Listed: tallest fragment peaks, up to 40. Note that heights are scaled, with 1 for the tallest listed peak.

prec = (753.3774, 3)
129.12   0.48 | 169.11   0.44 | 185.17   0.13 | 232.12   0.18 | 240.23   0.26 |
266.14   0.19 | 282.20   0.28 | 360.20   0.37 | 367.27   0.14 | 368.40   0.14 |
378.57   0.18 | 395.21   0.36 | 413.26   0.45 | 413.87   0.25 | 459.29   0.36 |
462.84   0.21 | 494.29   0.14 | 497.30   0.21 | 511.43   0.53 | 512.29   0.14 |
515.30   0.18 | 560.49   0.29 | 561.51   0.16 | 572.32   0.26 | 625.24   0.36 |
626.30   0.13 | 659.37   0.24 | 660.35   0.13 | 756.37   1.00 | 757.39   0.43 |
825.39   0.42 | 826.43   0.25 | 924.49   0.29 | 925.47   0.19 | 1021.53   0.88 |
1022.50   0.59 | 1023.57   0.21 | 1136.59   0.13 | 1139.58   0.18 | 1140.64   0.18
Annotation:
y2 +GR	232.12
y3 +Q	360.20
y4 +V	459.29
y5 +L	572.32
y6 +S	659.37
y7 +P	756.37
y9 +VS[+79.9663]	1022.50
y10²⁺ +P	560.49
b4	515.30
b10	1139.58
y8-H3PO4	825.39
y9-H3PO4	924.49
y10-H3PO4	1021.53
y10-H3PO4²⁺	511.43
y11-H3PO4	1136.59
b4-H2O	497.30
b11³⁺ or y8-H3PO4²⁺	413.26
y6 M+1	660.35
y7 M+1	757.39
y8-H3PO4 M+1	826.43
y9-H3PO4 M+1	925.47
y9 M+1	1023.57
ID: EKKEPVANQDPVS[+79.9663]PSLVQGR (99%)
PTMs: phosphorylation on S13
Precursor error: -0.0 ppm
Intensity explained: 65%
Protein: Muscarinic acetylcholine receptor M2 (Chrm2, Q9ERZ4)
Protein positions: 220-239
Organism: Mus musculus
Observed mass: 2257.110 Da
Residues whose order the peaks leave open: E1-E4, P5-D10, V12-S13, G19-R20

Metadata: Taxonomy: Mus musculus. Conditions of this sample: material: spinal cord lysate; extract: SDS-PAGE gel slice, in-gel trypsin digest. Measured on Orbitrap Fusion Lumos. Fragment masses are of low resolution, good to about 0.5 m/z.